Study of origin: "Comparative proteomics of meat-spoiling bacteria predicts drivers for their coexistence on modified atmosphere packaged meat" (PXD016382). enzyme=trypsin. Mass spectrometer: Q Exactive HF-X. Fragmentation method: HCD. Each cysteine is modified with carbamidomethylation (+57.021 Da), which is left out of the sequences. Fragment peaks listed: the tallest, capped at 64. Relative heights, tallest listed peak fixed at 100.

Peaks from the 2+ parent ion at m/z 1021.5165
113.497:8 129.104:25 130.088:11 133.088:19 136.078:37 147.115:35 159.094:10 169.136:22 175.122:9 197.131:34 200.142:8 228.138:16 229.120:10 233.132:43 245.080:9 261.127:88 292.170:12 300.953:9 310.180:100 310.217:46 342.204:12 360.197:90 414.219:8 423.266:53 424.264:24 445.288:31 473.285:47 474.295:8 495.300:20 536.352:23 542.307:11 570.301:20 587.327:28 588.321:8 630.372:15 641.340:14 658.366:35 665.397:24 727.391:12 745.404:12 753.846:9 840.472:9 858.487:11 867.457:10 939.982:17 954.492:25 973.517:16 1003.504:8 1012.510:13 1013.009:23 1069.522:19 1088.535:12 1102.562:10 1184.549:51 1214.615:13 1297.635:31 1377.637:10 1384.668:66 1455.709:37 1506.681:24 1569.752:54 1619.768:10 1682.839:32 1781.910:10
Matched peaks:
147.115,y1 +K
310.180,y2 +Y
423.266,y3 +I
536.352,y4 +I
665.397,y5 +E
867.457,y7 +SD
954.492,y8 +S
1069.522,y9 +D
1184.549,y10 +D
1297.635,y11 +I
1384.668,y12 +S
1455.709,y13 +A
1569.752,y14 +N
1682.839,y15 +L
1781.910,y16 +V
939.982,y17^2 +P
261.127,b2 +YP
360.197,b3 +V
473.285,b4 +L
587.327,b5 +N
658.366,b6 +A
745.404,b7 +S
858.487,b8 +I
973.517,b9 +D
1088.535,b10 +D
1377.637,b13 +SSD
1506.681,b14 +E
1619.768,b15 +I
129.104,y1-H2O
130.088,y1-NH3
292.170,y2-H2O
570.301,b5-NH3
641.340,b6-NH3
727.391,b7-H2O
840.472,b8-H2O
233.132,a2
445.288,a4
630.372,a6
1012.510,precursor-H2O^2
1013.009,precursor-NH3^2
169.136,int(PV-CO)
197.131,int(PV)
200.142,int(LN-CO)
228.138,int(LN)
229.120,int(ID)
245.080,int(DE)
310.217,int(PVL)
424.264,int(PVLN)
495.300,int(PVLNA)
136.078,immonium Y
Match: YPVLNASIDDSSDEIIYK [high, 99%]
Mods: none
Elemental formula: C91H140N20O33
Theoretical neutral mass: 2040.9892 Da
Bond coverage: 16 of 17
Observed mass: 2041.018 Da